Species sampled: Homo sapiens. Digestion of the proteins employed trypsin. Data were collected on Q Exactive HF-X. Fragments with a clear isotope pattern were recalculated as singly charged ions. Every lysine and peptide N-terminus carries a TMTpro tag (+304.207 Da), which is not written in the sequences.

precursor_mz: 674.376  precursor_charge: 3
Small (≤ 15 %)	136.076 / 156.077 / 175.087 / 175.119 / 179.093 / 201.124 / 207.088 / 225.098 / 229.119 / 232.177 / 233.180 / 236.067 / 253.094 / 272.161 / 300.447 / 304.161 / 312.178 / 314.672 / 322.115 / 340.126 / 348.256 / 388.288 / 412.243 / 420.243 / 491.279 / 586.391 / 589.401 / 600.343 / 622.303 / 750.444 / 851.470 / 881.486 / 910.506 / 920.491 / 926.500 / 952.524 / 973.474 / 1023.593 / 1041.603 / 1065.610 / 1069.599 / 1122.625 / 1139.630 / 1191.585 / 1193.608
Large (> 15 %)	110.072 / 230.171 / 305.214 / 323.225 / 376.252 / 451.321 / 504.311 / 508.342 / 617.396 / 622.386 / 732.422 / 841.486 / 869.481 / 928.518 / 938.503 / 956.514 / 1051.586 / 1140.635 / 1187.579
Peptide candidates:
#1 AQIN(+0.98)HSIAMQNGK (99%)
Mods: deamidation on N4
Theoretical neutral mass: 2020.1021 Da
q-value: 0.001
Species: Homo sapiens
Neutral mass: 2020.106 Da
Identified fragments:
110.072 → H immonium
201.124 → int. SI
207.088 → int. HS-H2O
225.098 → int. HS
229.119 → int. IN(+0.98)
253.094 → int. N(+0.98)H
272.161 → int. SIA
305.214 → intact tag
322.115 → int. N(+0.98)HS-H2O
340.126 → int. N(+0.98)HS
348.256 → a1+
376.252 → b1+
451.321 → y1+
504.311 → b2+
508.342 → y2+
589.401 → a3+
617.396 → b3+
622.386 → y3+
732.422 → b4+
750.444 → y4+
841.486 → a5+
851.470 → b5-H2O+
869.481 → b5+
881.486 → y5+
928.518 → a6+
938.503 → b6-H2O+
952.524 → y6+
956.514 → b6+
1041.603 → a7+
1051.586 → b7-H2O+
1065.610 → y7+
1069.599 → b7+
1122.625 → b8-H2O+
1140.635 → b8+